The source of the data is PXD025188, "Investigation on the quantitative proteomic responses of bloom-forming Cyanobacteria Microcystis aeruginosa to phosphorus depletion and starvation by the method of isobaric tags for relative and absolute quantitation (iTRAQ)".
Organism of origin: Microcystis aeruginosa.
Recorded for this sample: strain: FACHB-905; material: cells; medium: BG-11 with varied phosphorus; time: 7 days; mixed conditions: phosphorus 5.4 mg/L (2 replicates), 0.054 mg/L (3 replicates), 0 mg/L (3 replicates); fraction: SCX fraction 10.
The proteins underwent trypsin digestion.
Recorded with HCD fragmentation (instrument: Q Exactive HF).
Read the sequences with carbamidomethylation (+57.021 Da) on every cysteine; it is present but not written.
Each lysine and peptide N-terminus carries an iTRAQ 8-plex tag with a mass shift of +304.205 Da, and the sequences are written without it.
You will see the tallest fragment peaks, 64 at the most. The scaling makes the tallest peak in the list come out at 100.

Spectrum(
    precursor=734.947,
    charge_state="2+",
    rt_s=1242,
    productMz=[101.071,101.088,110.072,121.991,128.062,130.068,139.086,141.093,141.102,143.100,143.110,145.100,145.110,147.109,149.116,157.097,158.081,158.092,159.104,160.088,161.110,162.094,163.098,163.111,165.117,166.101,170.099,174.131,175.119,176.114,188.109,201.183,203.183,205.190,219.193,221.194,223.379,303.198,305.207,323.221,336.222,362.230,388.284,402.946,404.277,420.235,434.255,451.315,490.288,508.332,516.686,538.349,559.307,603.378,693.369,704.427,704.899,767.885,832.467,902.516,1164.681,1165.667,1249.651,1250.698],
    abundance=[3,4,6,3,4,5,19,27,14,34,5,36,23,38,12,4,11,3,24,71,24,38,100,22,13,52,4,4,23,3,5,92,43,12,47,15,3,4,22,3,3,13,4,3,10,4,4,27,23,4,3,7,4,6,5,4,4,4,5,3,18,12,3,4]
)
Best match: GQLTQVSK (fairly high)
Molecular formula: C50[13C]14H113N17[15N]2O19
Intensity explained: 8%
Cleavages seen: 7 of 7
Protein match: Fructose-1,6-bisphosphate aldolase (fbaA, B0JLP5)
Position in protein: 347-354
Order not shown by the fragments: none
Peak assignments: 101.071 Imm-Q | 362.230 b_1+ | 451.315 y_1+ | 490.288 b_2+ | 538.349 y_2+ | 603.378 b_3+ | 704.427 b_4+ | 832.467 b_5+